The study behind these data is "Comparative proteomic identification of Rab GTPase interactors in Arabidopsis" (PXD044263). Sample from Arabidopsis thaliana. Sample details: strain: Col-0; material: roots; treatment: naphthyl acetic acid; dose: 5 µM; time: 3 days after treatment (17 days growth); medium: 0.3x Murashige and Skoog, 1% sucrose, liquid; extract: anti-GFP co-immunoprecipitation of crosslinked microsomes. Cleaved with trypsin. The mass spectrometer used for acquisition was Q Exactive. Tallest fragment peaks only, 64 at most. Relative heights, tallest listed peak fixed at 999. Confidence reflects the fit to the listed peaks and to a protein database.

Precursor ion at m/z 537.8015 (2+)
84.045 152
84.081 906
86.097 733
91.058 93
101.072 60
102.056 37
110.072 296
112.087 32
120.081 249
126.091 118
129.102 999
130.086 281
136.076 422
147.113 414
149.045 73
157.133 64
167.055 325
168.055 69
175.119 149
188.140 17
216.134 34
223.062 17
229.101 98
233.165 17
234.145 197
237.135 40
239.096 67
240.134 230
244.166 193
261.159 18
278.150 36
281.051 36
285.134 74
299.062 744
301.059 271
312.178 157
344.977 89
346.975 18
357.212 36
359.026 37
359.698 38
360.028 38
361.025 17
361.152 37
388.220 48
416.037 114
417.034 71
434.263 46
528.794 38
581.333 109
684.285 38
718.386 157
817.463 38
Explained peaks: 147.113 (y1), 234.145 (y2), 434.263 (y4), 581.333 (y5), 718.386 (y6), 359.698 (y6++), 817.463 (y7), 357.212 (b3), 129.102 (y1-H2O), 130.086 (y1-NH3), 216.134 (y2-H2O), 240.134 (b2-H2O), 102.056 (a1), 528.794 (prec-H2O++), 84.045 (imm(E-H2O)), 84.081 (imm(K-NH3)), 86.097 (imm(L/I)), 110.072 (imm(H)), 120.081 (imm(F))
Match: EKVHFSLSK [99%]
Modifications: none
Chemical formula: C49H79N13O14
Monoisotopic mass: 1073.5869 Da
Error: +1.4 ppm
Share of listed intensity explained: 57%
Bonds covered: 6 of 8
Order not shown by the fragments: E1-K2, S6-L7